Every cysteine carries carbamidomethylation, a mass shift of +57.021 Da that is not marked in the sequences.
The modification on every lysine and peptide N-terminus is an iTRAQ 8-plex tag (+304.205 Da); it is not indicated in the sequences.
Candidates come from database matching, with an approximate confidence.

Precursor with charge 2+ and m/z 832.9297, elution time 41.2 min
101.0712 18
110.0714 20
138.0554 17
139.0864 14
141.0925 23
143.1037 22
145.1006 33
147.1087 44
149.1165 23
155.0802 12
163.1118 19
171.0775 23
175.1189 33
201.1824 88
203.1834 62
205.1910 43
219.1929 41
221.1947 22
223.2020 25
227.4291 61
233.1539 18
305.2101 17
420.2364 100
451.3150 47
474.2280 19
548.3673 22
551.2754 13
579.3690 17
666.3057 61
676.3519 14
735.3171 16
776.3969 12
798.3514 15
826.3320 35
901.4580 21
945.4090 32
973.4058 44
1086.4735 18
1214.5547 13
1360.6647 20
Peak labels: y1 at 451.3150; y2 at 579.3690; b1 at 420.2364; b2 at 551.2754; b3 at 666.3057; b4 at 826.3320; b5 at 973.4058; b6 at 1086.4735; b7 at 1214.5547; a5 at 945.4090; Imm-Q at 101.0712; intact tag at 305.2101
Putative IDs: {"DMDCFLQK": "99%"}
Modifications: only the fixed ones
Elemental formula: C58[13C]14H117N17[15N]2O21S2
Backbone bonds with an ion: 7 of 7
Measured neutral mass: 1663.845 Da
Residues whose order the peaks leave open: none

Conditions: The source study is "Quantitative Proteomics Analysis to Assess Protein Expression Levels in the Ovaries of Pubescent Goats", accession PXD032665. The sample was taken from Capra hircus. Sample details: strain: Anhui white goat; material: ovary; itraq mix: prepubertal and pubertal ovaries. Proteolysis was carried out with trypsin. The experiment used Q Exactive HF as its mass spectrometer.